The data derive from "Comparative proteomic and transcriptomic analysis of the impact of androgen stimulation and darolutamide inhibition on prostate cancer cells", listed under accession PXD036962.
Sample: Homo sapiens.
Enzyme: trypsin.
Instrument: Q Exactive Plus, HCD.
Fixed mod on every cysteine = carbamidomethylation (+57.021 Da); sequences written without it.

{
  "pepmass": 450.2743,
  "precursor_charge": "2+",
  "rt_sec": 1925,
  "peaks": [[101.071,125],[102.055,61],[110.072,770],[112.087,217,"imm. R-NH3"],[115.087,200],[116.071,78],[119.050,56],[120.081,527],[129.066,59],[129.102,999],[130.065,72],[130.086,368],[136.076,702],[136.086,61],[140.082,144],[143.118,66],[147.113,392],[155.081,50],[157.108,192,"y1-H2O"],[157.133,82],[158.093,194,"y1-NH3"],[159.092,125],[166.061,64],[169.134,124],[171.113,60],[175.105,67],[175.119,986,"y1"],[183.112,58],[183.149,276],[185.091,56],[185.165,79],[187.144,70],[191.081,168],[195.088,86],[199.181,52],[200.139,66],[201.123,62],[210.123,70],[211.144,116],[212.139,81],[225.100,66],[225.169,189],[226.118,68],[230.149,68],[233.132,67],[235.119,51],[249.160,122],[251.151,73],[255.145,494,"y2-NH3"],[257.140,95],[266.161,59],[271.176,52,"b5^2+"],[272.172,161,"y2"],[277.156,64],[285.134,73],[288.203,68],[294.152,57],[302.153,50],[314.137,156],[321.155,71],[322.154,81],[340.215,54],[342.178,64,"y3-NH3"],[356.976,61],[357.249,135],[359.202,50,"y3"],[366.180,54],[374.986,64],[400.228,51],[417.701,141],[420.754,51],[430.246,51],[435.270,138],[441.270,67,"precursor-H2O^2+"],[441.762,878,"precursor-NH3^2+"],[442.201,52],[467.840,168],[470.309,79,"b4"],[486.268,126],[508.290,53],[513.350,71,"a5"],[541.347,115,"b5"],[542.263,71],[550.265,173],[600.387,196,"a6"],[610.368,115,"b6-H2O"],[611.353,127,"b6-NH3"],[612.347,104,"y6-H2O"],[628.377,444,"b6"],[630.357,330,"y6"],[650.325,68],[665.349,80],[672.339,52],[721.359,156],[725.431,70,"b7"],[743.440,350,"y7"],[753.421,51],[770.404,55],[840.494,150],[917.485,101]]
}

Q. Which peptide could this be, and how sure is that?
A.
1) RISLASPR (firm, 99%)

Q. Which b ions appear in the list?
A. b4, b5, b6 and b7.

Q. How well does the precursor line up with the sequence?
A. The error is -0.9 ppm relative to the theoretical m/z of 450.2747.